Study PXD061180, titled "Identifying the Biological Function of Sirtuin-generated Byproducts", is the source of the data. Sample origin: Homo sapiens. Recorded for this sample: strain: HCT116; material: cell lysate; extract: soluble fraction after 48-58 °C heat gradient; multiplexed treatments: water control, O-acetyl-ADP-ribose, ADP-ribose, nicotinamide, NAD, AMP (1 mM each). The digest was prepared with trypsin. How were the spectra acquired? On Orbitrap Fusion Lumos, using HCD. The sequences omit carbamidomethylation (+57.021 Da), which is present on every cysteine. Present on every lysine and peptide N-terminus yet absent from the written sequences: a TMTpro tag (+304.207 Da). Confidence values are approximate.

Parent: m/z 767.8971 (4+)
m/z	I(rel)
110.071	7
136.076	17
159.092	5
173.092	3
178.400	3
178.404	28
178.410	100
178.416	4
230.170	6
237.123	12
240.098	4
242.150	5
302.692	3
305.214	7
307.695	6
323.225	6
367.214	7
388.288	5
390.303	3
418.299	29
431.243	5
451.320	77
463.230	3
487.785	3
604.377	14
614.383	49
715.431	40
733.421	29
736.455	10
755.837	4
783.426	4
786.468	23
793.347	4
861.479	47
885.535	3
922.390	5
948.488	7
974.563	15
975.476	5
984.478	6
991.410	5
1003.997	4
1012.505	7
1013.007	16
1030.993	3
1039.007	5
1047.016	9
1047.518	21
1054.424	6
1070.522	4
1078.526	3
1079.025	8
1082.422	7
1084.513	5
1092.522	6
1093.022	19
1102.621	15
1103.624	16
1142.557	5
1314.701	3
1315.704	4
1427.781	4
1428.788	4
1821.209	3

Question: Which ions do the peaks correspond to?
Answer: 110.071 (imm(H)); 136.076 (imm(Y)); 159.092 (imm(W)); 173.092 (int. AT); 242.150 (int. QI); 305.214 (intact tag); 307.695 (y2++); 390.303 (a1); 418.299 (b1); 451.320 (y1); 463.230 (int. PDLH); 604.377 (b2); 614.383 (y2); 715.431 (y3); 733.421 (b3); 786.468 (y4); 861.479 (b4); 885.535 (y5); 974.563 (b5); 1003.997 (b14-NH3++); 1012.505 (b14++); 1013.007 (b14++ M+1); 1039.007 (y15-H2O++); 1092.522 (b15++); 1102.621 (b6); 1103.624 (b6 M+1); 1314.701 (b8); 1315.704 (b8 M+1); 1427.781 (b9); 1428.788 (b9 M+1)

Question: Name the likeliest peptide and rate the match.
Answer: IWEQIQPDLHTNDECVATYK (high, 99%)